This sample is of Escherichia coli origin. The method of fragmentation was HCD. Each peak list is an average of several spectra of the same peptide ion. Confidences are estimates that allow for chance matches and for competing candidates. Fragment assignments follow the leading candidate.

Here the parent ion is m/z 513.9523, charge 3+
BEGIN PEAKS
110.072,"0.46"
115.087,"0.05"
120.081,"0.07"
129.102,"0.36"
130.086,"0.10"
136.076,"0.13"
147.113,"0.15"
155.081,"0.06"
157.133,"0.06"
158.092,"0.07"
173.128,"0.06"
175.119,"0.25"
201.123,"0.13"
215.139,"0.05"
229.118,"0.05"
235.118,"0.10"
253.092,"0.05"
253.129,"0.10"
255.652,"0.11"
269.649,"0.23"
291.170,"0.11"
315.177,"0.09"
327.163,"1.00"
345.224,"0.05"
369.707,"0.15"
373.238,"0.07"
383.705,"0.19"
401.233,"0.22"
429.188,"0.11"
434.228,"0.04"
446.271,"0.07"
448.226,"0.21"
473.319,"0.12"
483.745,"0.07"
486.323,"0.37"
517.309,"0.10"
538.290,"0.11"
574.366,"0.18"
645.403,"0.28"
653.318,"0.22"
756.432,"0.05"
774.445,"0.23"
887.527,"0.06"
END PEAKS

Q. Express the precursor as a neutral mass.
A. The neutral mass is 1538.835 Da, from (m/z − 1.00728) × 3.

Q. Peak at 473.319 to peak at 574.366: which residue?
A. The step is 101.047; threonine (T) has residue mass 101.048 and matches it.

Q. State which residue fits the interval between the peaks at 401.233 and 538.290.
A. Gap 137.057: histidine (H), residue mass 137.059.

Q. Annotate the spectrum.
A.
y1: 147.11
y4: 473.32
y5: 574.37
y6: 645.40
y7: 774.45
y8: 887.53
b3: 401.23
b4: 538.29
b4^2: 269.65
b5: 653.32
b5^2: 327.16
b6^2: 383.71
b7^2: 448.23
b8^2: 483.75
y1-H2O: 129.10
y1-NH3: 130.09
y7-H2O: 756.43
a3: 373.24
internal DL-CO: 201.12
internal DL: 229.12
internal HD: 253.09
immonium H: 110.07

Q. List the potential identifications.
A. RMIHDLEATGIRK
Confidence: 99%

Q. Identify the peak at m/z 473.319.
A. Peak at m/z 473.319, assigned y4: the last 4 residues (GIRK), charge 1+.